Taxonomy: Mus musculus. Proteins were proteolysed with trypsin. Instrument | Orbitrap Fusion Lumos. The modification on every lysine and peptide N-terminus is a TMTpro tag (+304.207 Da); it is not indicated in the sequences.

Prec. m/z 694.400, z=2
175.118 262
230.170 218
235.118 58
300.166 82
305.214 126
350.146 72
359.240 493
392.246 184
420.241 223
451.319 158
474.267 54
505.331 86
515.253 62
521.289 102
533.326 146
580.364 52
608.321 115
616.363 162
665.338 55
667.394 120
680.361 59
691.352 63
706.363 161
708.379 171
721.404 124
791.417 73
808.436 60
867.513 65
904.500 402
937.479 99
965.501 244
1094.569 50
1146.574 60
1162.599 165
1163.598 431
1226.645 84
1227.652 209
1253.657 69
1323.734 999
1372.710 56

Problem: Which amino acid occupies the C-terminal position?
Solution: K, lysine.

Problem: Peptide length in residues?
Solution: Number of residues: 7.

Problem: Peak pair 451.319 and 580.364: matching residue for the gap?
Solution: Delta = 129.045; match: glutamate (E) (residue mass 129.043).

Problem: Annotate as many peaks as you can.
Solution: 392.246 b1, 451.319 y1, 305.214 cleaved tag, 721.404 b4, 667.394 y3, 608.321 b3, 521.289 b2, 937.479 b6, 867.513 y5, 808.436 b5, 580.364 y2

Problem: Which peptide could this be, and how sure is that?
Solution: SESLSEK
Probability correct: 0.99

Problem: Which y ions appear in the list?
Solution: y1, y2, y3 and y5.

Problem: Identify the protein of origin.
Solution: Ras-specific guanine nucleotide-releasing factor RalGPS2 (Ralgps2, Q9ERD6), residues 24 to 30; number of other genes with the same peptide: 1.

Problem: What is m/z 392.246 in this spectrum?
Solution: m/z 392.246 is b1: the first residue (S), charge 1+.

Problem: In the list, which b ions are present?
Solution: b1, b2, b3, b4, b5 and b6.